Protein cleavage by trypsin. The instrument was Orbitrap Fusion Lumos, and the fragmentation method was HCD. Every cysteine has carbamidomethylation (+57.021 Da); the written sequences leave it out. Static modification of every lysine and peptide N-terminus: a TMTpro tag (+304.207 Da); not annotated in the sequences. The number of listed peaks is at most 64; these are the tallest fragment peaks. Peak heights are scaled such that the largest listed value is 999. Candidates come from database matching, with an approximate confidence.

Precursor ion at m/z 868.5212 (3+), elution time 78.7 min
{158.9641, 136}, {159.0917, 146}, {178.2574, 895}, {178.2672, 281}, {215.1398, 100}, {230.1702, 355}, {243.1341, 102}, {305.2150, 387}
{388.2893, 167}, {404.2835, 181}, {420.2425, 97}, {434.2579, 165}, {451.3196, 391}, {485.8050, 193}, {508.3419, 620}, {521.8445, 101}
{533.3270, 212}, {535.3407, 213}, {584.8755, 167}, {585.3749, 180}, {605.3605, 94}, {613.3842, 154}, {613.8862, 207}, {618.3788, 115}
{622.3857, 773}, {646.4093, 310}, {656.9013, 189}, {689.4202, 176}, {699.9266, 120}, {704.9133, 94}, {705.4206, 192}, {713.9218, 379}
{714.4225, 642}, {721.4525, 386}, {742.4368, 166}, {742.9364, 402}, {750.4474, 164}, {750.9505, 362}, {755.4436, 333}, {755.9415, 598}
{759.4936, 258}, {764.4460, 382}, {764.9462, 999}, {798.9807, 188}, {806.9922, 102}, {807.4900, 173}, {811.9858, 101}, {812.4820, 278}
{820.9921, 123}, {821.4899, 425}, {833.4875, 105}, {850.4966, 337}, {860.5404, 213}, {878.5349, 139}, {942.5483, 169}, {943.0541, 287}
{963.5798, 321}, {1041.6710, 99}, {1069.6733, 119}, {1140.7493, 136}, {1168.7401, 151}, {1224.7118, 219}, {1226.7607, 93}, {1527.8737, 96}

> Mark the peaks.
y1 451.3196
y2 508.3419
y3 622.3857
y4 721.4525
y5 850.4966
y6 963.5798
b1 420.2425
b6²⁺ 485.8050
b7 1069.6733
b7²⁺ 535.3407
b8 1168.7401
b8²⁺ 584.8755
b9²⁺ 613.3842
b10²⁺ 656.9013
b11²⁺ 713.9218
b12 1527.8737
b12²⁺ 764.4460
b13²⁺ 820.9921
y3-NH3 605.3605
b11-H2O²⁺ 704.9133
b12-H2O²⁺ 755.4436
b13-H2O²⁺ 811.9858
b13-NH3²⁺ 812.4820
a7 1041.6710
a8 1140.7493
internal TI 215.1398
internal IE 243.1341
cleaved tag 305.2150
b8²⁺ 13C 585.3749
b9²⁺ 13C 613.8862
b11²⁺ 13C 714.4225
b12-H2O²⁺ 13C 755.9415

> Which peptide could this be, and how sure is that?
* DRLPLAVVGSNTIIEVNGK	98%